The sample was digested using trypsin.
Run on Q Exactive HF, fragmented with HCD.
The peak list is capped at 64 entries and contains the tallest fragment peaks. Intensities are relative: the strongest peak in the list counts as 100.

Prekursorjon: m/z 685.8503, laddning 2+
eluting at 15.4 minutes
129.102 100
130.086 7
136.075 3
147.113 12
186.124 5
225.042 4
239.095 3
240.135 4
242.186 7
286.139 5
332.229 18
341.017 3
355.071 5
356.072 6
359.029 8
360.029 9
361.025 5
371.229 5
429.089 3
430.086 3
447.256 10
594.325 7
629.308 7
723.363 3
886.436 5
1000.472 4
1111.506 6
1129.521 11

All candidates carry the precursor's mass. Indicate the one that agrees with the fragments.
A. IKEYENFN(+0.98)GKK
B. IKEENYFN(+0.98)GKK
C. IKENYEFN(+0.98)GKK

Pick C, IKENYEFN(+0.98)GKK. b and y ions matched: 9 for A, 9 for B and 11 for C.

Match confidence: 99%
Fragment matches: 129.102 [y1-H2O] | 130.086 [y1-NH3] | 136.075 [imm(Y)] | 147.113 [y1] | 242.186 [b2] | 332.229 [y3] | 371.229 [b3] | 447.256 [y4] | 594.325 [y5] | 629.308 [y10^2] | 723.363 [y6] | 886.436 [y7] | 1000.472 [y8] | 1111.506 [y9-H2O] | 1129.521 [y9]